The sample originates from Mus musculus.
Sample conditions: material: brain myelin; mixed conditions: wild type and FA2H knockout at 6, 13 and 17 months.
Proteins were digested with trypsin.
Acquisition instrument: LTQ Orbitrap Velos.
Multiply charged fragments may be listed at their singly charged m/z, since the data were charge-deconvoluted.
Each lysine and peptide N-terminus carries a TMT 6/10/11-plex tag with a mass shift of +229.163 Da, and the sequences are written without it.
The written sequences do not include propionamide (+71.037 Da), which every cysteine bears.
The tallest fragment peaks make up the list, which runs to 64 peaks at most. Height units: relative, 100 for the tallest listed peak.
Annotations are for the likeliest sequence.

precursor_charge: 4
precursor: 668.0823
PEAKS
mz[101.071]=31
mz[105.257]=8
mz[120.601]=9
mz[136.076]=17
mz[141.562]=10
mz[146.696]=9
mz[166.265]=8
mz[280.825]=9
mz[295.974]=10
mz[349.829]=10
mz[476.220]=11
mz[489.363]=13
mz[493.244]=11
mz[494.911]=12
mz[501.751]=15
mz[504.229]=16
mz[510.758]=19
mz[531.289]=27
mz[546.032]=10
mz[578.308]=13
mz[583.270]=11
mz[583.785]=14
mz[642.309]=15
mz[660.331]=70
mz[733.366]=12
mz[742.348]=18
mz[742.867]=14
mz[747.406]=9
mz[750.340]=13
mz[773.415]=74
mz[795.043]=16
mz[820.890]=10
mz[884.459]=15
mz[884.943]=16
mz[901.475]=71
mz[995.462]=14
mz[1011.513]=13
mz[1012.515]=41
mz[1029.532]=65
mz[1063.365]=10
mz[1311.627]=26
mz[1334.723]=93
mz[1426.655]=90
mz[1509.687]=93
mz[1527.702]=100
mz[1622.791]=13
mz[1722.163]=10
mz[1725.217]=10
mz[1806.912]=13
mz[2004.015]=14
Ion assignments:
531.289  y4
660.331  y5 +E
773.415  y6 +L
901.475  y7 +Q
1029.532  y8 +Q
510.758  b7(2+)
1311.627  b9 +YQ
1426.655  b10 +D
476.220  b10(3+)
1527.702  b11 +T
820.890  b12(2+) +I
1011.513  y8-H2O
1012.515  y8-NH3
501.751  b7-H2O(2+)
1509.687  b11-H2O
1622.791  b12-H2O
101.071  imm(Q)
136.076  imm(Y)
Potential peptides:
1. HNHDLSSYQDTIQQLENELR 99%
Formula: C110[13C]4H178N33[15N]O40 | Precursor mass error: -1.6 ppm | Intensity explained: 63% | Cleavages seen: 9 of 19 | Protein: Neurofilament medium polypeptide (Nefm, P08553) | Species: Mus musculus | Neutral mass: 2668.300 Da | Residues the ladder does not order: H1-S7, Y8-Q9, N17-R20